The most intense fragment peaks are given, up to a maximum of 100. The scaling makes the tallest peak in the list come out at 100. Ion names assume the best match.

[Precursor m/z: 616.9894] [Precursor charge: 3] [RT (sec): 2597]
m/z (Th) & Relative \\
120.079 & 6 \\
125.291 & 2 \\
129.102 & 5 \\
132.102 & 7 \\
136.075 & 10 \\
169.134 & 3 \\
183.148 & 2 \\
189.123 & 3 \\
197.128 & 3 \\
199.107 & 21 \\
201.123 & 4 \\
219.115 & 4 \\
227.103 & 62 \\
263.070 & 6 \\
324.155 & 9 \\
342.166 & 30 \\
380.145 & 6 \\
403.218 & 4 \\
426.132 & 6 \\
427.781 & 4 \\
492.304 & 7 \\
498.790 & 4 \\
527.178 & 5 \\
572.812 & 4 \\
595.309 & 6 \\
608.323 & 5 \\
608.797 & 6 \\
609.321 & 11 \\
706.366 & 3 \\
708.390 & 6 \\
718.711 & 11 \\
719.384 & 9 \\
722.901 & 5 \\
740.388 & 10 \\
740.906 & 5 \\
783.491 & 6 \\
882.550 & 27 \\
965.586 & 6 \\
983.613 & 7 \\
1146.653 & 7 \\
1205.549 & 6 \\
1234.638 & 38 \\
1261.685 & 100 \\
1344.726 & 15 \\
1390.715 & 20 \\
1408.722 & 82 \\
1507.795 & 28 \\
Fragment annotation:
b11: 1261.685
b12: 1408.722
y2-18: 227.103
y3: 342.166
b13: 1507.795
b8: 882.550
b12-18: 1390.715
b12-64: 1344.726
imm(Y): 136.075
y3-18: 324.155
b10: 1146.653
b9: 983.613
b9^2: 492.304
int(YDM[+15.9949]): 426.132
b9-18: 965.586
b7: 783.491
int(DM[+15.9949]): 263.070
int(TYD): 380.145
int(TYDM[+15.9949]): 527.178
int(VT): 201.123
int(VP): 197.128
int(VP-28): 169.134
First choice: RKGINTLVTYDM[+15.9949]VPEP
Reliability: good
Competing matches: -
Modified residues: oxidation on M12; Calculated monoisotopic mass: 1847.9451 Da; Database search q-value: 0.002; Source protein: Cytochrome c oxidase subunit 5A, mitochondrial (COX5A, P20674); Residues: 71-86; Organism: Homo sapiens; Precursor neutral mass: 1847.946 Da

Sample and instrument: This one is from Homo sapiens. The sample: strain: C1R.B*07:02; material: B-lymphoblastoid cells; genotype: transfected with HLA-B*07:02; treatment: uninfected; extract: HLA class I peptides immunopurified with W6/32 antibody; fraction: pool 3. No protease step here; the peptides were measured undigested. Instrument for these spectra: Q Exactive.